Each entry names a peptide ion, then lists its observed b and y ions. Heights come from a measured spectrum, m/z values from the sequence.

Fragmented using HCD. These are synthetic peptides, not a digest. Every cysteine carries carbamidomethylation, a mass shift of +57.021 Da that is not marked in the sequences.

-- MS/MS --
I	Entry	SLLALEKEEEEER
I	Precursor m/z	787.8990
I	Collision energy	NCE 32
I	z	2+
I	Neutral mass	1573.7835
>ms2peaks
175.12 0.23 (y1)
201.12 0.89 (b2)
304.16 0.36 (y2)
314.21 0.94 (b3)
385.24 0.64 (b4)
433.20 0.14 (y3)
474.72 0.10 (y7^2)
498.33 0.10 (b5)
539.24 0.08 (y8^2)
562.25 0.18 (y4)
595.78 0.26 (y9^2)
627.37 0.04 (b6)
631.30 0.53 (y10^2)
687.84 0.55 (y11^2)
691.29 0.30 (y5)
744.38 0.08 (y12^2)
820.33 0.63 (y6)
884.51 0.06 (b8)
948.43 0.80 (y7)
1013.55 0.03 (b9)
1077.47 1.00 (y8)
1142.59 0.02 (b10)
1190.55 0.74 (y9)
1261.59 0.71 (y10)
1271.64 0.02 (b11)
1374.67 0.22 (y11)
1400.68 0.01 (b12)

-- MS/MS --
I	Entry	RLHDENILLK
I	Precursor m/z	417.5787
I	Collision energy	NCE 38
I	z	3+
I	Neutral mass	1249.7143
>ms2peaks
147.11 0.47 (y1)
204.13 0.30 (b3^2)
260.20 0.21 (y2)
261.64 0.64 (b4^2)
270.19 0.28 (b2)
326.16 0.52 (b5^2)
373.28 0.08 (y3)
383.19 1.00 (b6^2)
407.25 0.27 (b3)
439.73 0.05 (b7^2)
486.36 0.01 (y4)
522.28 0.29 (b4)
651.32 0.15 (b5)
765.36 0.53 (b6)
878.45 0.06 (b7)
991.53 0.01 (b8)

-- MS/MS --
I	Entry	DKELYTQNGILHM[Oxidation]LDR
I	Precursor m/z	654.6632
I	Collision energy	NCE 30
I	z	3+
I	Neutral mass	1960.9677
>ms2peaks
175.12 0.38 (y1)
244.13 0.45 (b2)
344.17 0.22 (y5^2)
373.17 0.50 (b3)
400.71 0.10 (y6^2)
403.23 0.07 (y3)
486.26 0.47 (b4)
525.25 0.10 (b9^2)
542.78 0.10 (y9^2)
550.27 0.41 (y4)
606.81 0.05 (y10^2)
649.32 0.57 (b5)
657.34 0.60 (y11^2)
687.32 0.55 (y5)
706.86 0.48 (b12^2)
738.87 1.00 (y12^2)
795.41 0.67 (y13^2)
800.41 0.59 (y6)
859.93 0.67 (y14^2)
970.51 0.09 (y8)
992.47 0.17 (b8)
1049.49 0.09 (b9)
1084.56 0.28 (y9)

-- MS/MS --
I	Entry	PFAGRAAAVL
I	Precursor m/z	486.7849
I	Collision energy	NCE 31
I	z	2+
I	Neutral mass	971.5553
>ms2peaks
132.10 0.20 (y1)
231.17 0.08 (y2)
245.13 0.18 (b2)
300.67 0.01 (b6^2)
316.17 0.04 (b3)
336.18 0.13 (b7^2)
371.70 0.44 (b8^2)
421.24 0.09 (b9^2)
529.29 0.02 (b5)
600.33 0.02 (b6)
657.40 0.16 (y7)
671.36 0.10 (b7)
728.44 1.00 (y8)
742.40 0.86 (b8)
841.47 0.27 (b9)
875.51 0.83 (y9)

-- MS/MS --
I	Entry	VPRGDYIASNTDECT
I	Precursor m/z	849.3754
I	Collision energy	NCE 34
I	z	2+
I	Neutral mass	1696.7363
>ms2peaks
120.07 0.08 (y1)
197.13 0.02 (b2)
280.10 1.00 (y2)
353.23 0.12 (b3)
401.22 0.03 (b7^2)
409.14 0.06 (y3)
410.25 0.03 (b4)
436.73 0.03 (b8^2)
480.25 0.02 (b9^2)
524.17 0.03 (y4)
525.28 0.68 (b5)
587.80 0.06 (b11^2)
645.31 0.06 (b12^2)
688.34 0.51 (b6)
709.83 0.02 (b13^2)
801.43 0.75 (b7)
872.46 0.83 (b8)
959.49 0.32 (b9)
1073.54 0.35 (b10)
1174.59 0.08 (b11)
1289.61 0.74 (b12)
1418.65 0.31 (b13)